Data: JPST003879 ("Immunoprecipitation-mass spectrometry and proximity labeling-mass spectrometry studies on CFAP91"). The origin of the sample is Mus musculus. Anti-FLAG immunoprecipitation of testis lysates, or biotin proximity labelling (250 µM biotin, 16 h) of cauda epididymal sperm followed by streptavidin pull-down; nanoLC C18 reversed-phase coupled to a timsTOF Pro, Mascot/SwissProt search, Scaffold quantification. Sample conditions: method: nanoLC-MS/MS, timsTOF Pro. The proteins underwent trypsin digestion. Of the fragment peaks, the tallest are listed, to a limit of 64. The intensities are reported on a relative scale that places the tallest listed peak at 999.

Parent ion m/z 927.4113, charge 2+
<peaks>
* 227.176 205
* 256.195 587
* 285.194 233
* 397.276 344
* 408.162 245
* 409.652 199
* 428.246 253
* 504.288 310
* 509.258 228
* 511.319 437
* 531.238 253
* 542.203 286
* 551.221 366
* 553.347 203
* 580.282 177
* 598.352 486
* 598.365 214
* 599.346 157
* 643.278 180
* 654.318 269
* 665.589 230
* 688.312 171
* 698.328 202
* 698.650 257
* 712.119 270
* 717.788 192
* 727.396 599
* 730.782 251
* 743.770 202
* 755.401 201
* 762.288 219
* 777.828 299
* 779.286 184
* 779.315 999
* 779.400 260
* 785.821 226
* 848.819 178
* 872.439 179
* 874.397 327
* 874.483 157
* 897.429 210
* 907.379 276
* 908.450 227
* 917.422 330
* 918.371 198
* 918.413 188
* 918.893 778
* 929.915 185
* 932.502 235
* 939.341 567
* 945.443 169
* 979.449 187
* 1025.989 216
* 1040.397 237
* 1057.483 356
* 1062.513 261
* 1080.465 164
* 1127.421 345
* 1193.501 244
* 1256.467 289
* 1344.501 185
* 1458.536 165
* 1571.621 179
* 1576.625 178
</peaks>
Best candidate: (cam)-ILLNSESTC(cam)PMC(cam)SER
How sure: more likely than not, 75%
Precursor neutral mass: 1852.808 Da
Peak labels:
- 397.276: b_3
- 428.246: internal LLNS
- 511.319: b_4
- 551.221: y_4
- 598.352: b_5
- 727.396: b_6
- 762.288: y_6-NH3
- 779.315: y_6
- 785.821: y_13++
- 918.413: precursor-H2O++
- 918.893: precursor-NH3++
- 939.341: y_7
- 1040.397: y_8
- 1057.483: b_9-H2O
- 1127.421: y_9
- 1256.467: y_10